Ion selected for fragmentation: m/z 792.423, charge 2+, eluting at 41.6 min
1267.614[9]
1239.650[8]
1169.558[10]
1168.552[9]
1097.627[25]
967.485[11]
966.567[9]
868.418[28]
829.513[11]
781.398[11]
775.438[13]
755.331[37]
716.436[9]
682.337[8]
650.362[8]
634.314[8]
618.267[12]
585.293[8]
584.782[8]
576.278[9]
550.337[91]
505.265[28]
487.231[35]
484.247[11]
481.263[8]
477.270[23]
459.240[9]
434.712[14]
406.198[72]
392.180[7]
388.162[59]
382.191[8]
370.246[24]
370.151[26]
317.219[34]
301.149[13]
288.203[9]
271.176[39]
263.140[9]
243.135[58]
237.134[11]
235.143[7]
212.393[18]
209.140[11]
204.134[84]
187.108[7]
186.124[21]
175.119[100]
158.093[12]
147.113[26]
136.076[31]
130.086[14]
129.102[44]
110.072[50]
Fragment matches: y1 at 147.113; y2 at 204.134; y3 at 317.219; y7 at 716.436; y8 at 829.513; y9 at 966.567; y10 at 1097.627; b3 at 388.162; b4 at 487.231; b5 at 618.267; b6 at 755.331; b7 at 868.418; b7 2+ at 434.712; b8 at 967.485; b8 2+ at 484.247; b10 at 1168.552; b10 2+ at 584.782; b11 at 1267.614; b11 2+ at 634.314; y1-H2O at 129.102; y1-NH3 at 130.086; y2-H2O at 186.124; y2-NH3 at 187.108; b3-H2O at 370.151; b10-NH3 2+ at 576.278; b12-NH3 2+ at 682.337; internal HV-CO at 209.140; internal HV at 237.134; internal VSN at 301.149; internal MHI at 382.191; internal VMHI at 481.263; imm H at 110.072; imm Y at 136.076; b10 13C at 1169.558
Peptide matches:
1. YSHVMHIVSNVIGK: 99%
Chemical formula: C71H114N20O19S | Monoisotopic mass: 1582.8290 Da | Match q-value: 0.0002 | Protein: Anthranilate synthase component 1 (trpE, A0A1I7NWA3) | Location: 403-416 | Observed mass: 1582.831 Da | Order not shown by the fragments: Y1-H3, S9-N10

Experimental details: The origin of the sample is Hyphomicrobium sp. MC8b. Recorded for this sample: strain: MC8b; material: cells; medium: mineral minimal medium; time: exponential phase; genome: PRJEB40967. Digested with trypsin. For these measurements the instrument was Q Exactive HF.